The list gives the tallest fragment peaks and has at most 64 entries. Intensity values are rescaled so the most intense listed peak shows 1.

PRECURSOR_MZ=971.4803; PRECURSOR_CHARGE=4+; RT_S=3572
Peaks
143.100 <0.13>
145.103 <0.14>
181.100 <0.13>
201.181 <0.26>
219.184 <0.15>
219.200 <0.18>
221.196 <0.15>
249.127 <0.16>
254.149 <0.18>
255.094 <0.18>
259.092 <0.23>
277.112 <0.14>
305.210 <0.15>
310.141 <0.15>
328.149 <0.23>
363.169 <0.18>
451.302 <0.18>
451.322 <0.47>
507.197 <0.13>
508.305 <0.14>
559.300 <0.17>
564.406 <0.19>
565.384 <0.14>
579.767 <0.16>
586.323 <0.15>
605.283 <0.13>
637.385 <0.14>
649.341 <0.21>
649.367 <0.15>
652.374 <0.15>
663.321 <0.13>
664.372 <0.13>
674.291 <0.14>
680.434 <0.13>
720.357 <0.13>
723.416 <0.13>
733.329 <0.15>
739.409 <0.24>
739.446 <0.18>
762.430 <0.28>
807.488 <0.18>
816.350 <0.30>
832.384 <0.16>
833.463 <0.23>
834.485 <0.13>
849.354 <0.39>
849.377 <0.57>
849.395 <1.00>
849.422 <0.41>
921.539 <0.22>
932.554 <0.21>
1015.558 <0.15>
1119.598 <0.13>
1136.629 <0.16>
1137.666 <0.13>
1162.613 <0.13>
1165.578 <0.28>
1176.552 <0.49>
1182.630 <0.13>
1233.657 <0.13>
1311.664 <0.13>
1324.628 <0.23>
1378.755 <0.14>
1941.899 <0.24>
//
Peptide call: [+304.2054]-DNDAEPTEFEETVAQYVFDLENTNQDLK[+304.2054] 90%
Modifications: an iTRAQ 8-plex tag on the N-terminus and an iTRAQ 8-plex tag on K28; Chemical formula: C155[13C]14H256N40[15N]2O62; Precursor mass error: +8.8 ppm; Intensity explained: 25%; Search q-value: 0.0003
Annotated peaks: AQY internal = 363.17 | y1 = 451.32 | y2 = 564.41 | b4 = 720.36 | y4 = 807.49 | b5 = 849.40 | y5 = 921.54 | y7-17 = 1119.60 | y7 = 1136.63 | b8 = 1176.55 | y9 = 1378.76

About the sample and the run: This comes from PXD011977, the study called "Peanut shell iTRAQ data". Sample organism: Arachis hypogaea. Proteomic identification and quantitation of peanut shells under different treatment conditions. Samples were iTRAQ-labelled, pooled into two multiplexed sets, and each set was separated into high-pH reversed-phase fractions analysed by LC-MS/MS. Sample details: run type: fraction series; material: shell; extract: high-pH reversed-phase peptide fraction; itraq channels: mixed treatment conditions. The proteins underwent trypsin digestion. Measurements were performed with TripleTOF 5600 as the instrument.